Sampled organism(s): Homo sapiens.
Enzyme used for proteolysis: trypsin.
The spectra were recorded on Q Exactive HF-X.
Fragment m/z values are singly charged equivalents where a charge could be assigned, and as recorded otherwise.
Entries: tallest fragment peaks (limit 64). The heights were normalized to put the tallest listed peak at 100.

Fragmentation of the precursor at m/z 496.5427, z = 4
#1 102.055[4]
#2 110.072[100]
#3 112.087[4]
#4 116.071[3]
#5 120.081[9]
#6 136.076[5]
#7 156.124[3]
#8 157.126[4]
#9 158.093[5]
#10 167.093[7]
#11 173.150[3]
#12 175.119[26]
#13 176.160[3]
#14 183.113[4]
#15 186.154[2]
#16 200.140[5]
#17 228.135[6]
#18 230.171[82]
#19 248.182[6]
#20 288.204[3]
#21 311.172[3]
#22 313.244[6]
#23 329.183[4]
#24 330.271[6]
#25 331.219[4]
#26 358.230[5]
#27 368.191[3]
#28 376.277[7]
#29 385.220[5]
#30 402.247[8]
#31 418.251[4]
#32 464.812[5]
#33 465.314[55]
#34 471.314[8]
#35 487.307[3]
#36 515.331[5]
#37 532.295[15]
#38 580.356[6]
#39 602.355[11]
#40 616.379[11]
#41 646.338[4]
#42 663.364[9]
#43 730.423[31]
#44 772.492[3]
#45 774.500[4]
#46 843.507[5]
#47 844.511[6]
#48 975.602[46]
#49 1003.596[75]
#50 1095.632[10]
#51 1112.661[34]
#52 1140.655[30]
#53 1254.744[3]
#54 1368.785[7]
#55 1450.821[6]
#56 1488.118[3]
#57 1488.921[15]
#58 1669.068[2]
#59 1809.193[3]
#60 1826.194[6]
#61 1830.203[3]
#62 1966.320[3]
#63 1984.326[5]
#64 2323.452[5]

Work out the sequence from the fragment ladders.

The precursor at m/z 496.5427, charge 4+, has a neutral mass of 1982.142 Da.

We read the y series from the C-terminus, starting from water plus a proton (19.018):
y1 175.119: +156.101 = R
y2 288.204: +113.085 = L/I
y3 402.247: +114.043 = N
y4 515.331: +113.084 = L/I
y5 616.379: +101.048 = T
y6 730.423: +114.044 = N
y7 843.507: +113.084 = L/I
Step from the final y ion to the whole peptide (MH+): 1139.64 = a stretch that the mass alone does not identify

b ions: N-terminus first, starting mass one proton (1.007):
b1 331.219: +330.212 = T with the terminal +229.16
b2 418.251: +87.032 = S
b3 532.295: +114.044 = N
b4 646.338: +114.043 = N
b5 1003.596: +357.258 = K(+229.16)
b6 1140.655: +137.059 = H

Assigned peptide (tmt)-TSNNK(tmt)HLNTINIR, theoretical mass 1982.143 Da. The masses do not tell L from I, so that choice is not read from the ladders.

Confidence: very high, 99%
Fragment assignments:
mz,ion
110.07,immonium H
112.09,immonium R-NH3
158.09,y1-NH3
175.12,y1
200.14,internal LN-CO
228.14,internal LN
230.17,cleaved tag
288.20,y2
311.17,internal LNT-H2O
329.18,internal LNT
331.22,b1
385.22,y3-NH3
402.25,y3
418.25,b2
515.33,y4
532.30,b3
616.38,y5
646.34,b4
730.42,y6
843.51,y7
975.60,a5
1003.60,b5
1112.66,a6
1140.66,b6
1450.82,b9-H2O